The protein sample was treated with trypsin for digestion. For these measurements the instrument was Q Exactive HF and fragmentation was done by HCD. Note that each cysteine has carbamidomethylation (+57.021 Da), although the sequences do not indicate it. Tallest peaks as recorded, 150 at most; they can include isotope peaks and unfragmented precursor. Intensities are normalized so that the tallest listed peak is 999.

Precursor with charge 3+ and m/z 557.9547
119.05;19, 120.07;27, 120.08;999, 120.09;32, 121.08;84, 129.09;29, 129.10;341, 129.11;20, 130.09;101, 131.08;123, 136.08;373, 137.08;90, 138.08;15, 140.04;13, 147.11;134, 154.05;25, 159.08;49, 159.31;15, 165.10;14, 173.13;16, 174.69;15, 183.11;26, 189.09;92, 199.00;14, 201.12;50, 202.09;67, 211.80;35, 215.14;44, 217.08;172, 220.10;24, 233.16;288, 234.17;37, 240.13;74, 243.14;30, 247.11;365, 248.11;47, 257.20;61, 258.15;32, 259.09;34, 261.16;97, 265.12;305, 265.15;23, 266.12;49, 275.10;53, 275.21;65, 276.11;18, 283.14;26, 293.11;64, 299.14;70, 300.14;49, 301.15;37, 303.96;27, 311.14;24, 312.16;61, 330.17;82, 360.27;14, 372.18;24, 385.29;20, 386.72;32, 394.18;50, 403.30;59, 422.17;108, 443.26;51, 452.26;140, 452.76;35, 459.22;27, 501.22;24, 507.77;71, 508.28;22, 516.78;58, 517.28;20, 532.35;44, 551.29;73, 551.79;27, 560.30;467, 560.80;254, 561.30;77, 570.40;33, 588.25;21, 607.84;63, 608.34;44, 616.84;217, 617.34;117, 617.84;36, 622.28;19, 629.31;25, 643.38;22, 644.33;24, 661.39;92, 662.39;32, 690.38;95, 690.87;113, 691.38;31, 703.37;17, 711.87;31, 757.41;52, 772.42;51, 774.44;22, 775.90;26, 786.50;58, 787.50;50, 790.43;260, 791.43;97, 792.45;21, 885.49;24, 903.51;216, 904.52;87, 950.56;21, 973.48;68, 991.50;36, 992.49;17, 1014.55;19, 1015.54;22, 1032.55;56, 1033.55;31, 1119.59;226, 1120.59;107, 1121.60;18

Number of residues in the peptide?
The peptide has 13 residues.

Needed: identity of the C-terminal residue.
Lysine (K).

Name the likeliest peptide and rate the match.
EYFLSEIEEEKKK [near certain]

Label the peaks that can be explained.
147.11 [y1+], 275.21 [y2+], 403.30 [y3+], 532.35 [y4+], 661.39 [y5+], 790.43 [y6+], 903.51 [y7+], 452.26 [y7++], 1032.55 [y8+], 516.78 [y8++], 1119.59 [y9+], 560.30 [y9++], 616.84 [y10++], 690.38 [y11++], 293.11 [b2+], 129.10 [y1-H2O+], 130.09 [y1-NH3+], 257.20 [y2-H2O+], 385.29 [y3-H2O+], 643.38 [y5-H2O+], 772.42 [y6-H2O+], 386.72 [y6-H2O++], 443.26 [y7-H2O++], 1014.55 [y8-H2O+], 1015.54 [y8-NH3+], 507.77 [y8-H2O++], 551.29 [y9-H2O++], 607.84 [y10-H2O++], 275.10 [b2-H2O+], 422.17 [b3-H2O+], 622.28 [b5-H2O+], 265.12 [a2+], 173.13 [internal LS-CO], 183.11 [internal LS-H2O], 189.09 [internal SE-CO], 201.12 [internal LS], 215.14 [internal EI-CO], 217.08 [internal SE], 233.16 [internal FL-CO], 240.13 [internal EK-H2O], 243.14 [internal EI], 258.15 [internal EK], 259.09 [internal EE], 261.16 [internal FL], 283.14 [internal YF-CO], 311.14 [internal YF], 312.16 [internal LSE-H2O], 330.17 [internal LSE], 501.22 [internal EIEE], 120.08 [imm F], 136.08 [imm Y], 121.08 [imm F M+1], 137.08 [imm Y M+1], 138.08 [imm Y M+2], 234.17 [internal FL-CO M+1], 266.12 [a2+ M+1], 276.11 [b2-H2O+ M+1], 452.76 [y7++ M+1], 508.28 [y8-H2O++ M+1], 517.28 [y8++ M+1], 551.79 [y9-H2O++ M+1], 560.80 [y9++ M+1], 561.30 [y9++ M+2], 608.34 [y10-H2O++ M+1], 617.34 [y10++ M+1], 617.84 [y10++ M+2], 662.39 [y5+ M+1], 690.87 [y11++ M+1], 691.38 [y11++ M+2], 791.43 [y6+ M+1], 904.52 [y7+ M+1], 1033.55 [y8+ M+1], 1120.59 [y9+ M+1], 1121.60 [y9+ M+2]